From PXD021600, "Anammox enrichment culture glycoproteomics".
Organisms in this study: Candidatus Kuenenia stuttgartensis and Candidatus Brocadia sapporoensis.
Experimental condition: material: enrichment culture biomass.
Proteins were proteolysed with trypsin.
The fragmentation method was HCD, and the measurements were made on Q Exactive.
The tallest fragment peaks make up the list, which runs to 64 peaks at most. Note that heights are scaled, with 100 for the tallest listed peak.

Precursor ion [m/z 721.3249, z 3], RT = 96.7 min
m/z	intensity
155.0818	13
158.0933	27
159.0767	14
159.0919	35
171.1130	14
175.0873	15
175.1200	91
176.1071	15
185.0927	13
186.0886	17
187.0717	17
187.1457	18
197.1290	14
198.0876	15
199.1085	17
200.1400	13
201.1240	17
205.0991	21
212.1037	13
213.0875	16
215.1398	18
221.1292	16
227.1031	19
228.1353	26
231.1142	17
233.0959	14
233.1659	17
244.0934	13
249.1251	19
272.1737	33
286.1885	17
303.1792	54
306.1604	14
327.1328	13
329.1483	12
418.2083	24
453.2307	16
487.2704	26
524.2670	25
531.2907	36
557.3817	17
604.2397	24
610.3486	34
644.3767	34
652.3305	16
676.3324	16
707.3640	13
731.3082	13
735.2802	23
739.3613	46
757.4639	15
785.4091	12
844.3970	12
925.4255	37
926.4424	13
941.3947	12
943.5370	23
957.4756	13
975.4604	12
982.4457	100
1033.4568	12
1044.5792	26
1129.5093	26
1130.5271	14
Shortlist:
1. MTEQNMINAFGGESQAFMR | 0.99
Calculated monoisotopic mass: 2160.9391 Da
Precursor mass error: +6.4 ppm
Matched intensity: 36%
Backbone bonds with an ion: 12 of 18
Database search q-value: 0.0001
Taxon: Kuenenia stuttgartiensis
Order taken from the database: M1-T2, E3-N5, I7-A9, G12-E13
Labelled peaks:
158.0933 → y1-NH3
175.1200 → y1
205.0991 → a2
233.0959 → b2
244.0934 → internal GGE
306.1604 → y2
453.2307 → y3
524.2670 → y4
604.2397 → b5
652.3305 → y5
735.2802 → b6
739.3613 → y6
925.4255 → y8
982.4457 → y9
1033.4568 → b9
1129.5093 → y10
Probable co-eluting peptide: FTAEQVVNPETGEILLDAGR (3+), giving b2 249.1251, y3 303.1792, y4 418.2083, y5 531.2907, y6 644.3767, b6 676.3324, y7 757.4639, y10 1044.5792